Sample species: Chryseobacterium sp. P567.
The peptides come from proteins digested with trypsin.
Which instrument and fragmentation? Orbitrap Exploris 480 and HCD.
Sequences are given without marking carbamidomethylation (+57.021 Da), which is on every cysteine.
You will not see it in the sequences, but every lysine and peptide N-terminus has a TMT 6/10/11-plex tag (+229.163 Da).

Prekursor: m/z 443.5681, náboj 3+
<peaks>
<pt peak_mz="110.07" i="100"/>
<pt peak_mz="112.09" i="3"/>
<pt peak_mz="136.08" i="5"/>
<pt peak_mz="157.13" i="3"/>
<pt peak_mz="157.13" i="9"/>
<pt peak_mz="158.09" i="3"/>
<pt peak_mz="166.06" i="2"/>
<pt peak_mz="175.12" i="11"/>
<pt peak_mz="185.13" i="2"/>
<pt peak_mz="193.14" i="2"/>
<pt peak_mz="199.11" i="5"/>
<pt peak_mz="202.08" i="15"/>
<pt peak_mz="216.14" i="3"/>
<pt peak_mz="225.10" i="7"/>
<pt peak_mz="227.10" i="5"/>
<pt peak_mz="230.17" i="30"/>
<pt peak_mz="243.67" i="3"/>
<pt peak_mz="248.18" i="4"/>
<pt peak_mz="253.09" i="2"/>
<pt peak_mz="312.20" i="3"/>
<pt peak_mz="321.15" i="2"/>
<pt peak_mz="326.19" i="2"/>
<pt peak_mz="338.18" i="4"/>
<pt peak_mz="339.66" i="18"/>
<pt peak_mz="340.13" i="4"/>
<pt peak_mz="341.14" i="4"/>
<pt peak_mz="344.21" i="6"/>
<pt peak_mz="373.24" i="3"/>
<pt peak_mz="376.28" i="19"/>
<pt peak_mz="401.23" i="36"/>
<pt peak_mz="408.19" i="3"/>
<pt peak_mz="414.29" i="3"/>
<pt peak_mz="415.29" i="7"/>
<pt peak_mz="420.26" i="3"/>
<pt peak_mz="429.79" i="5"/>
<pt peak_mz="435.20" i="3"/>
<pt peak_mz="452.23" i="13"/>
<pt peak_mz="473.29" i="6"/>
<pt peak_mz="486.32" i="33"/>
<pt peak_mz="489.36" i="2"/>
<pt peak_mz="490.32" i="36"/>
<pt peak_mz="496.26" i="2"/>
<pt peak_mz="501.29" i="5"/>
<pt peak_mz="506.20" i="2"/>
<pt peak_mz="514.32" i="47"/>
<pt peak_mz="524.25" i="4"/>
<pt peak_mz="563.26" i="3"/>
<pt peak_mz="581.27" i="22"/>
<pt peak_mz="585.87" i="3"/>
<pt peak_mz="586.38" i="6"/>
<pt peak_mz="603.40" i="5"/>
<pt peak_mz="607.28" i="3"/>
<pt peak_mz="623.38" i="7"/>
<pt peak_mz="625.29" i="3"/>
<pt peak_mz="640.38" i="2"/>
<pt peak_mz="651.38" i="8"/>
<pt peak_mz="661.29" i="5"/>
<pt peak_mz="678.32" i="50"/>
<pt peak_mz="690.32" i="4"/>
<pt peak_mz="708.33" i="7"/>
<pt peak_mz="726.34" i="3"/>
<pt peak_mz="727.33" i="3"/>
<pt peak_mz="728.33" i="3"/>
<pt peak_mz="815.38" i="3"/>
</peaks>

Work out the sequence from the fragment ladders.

With m/z 443.5681 and charge 3+, the precursor has a neutral mass of 1327.682 Da.

Starting from water plus a proton (19.018), the y series reads from the C-terminus:
y1 175.12: +156.10 = R
y2 338.18: +163.06 = Y
y3 452.23: +114.05 = N
y4 581.27: +129.04 = E
y5 678.32: +97.05 = P
y6 815.38: +137.06 = H
What remains between the final y ion and the whole peptide (MH+)? 513.31 = a gap consistent with F + H, or Q + R, after taking off the terminal +229.16

b ladder (N-terminus first), start = proton (1.007):
b1 344.21: +343.20 = N with the terminal +229.16
b2 401.23: +57.02 = G
b3 514.32: +113.09 = L/I
b4 651.38: +137.06 = H

The peptide NGIHPENYR is the match, with a theoretical mass of 1327.684 Da. The mass differences alone cannot distinguish L from I.

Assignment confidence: almost certain
Peak labels: 110.07 -> Imm-H | 112.09 -> Imm-R-NH3 | 136.08 -> Imm-Y | 158.09 -> y1-NH3 | 175.12 -> y1 | 199.11 -> internal-PE-CO | 227.10 -> internal-PE | 230.17 -> whole tag | 321.15 -> y2-NH3 | 326.19 -> b4^2 | 338.18 -> y2 | 339.66 -> y5^2 | 341.14 -> internal-PEN | 344.21 -> b1 | 373.24 -> a2 | 401.23 -> b2 | 408.19 -> y6^2 | 435.20 -> y3-NH3 | 452.23 -> y3 | 486.32 -> a3 | 496.26 -> b7^2 | 514.32 -> b3 | 563.26 -> y4-H2O | 581.27 -> y4 | 623.38 -> a4 | 651.38 -> b4 | 661.29 -> y5-NH3 | 678.32 -> y5 | 815.38 -> y6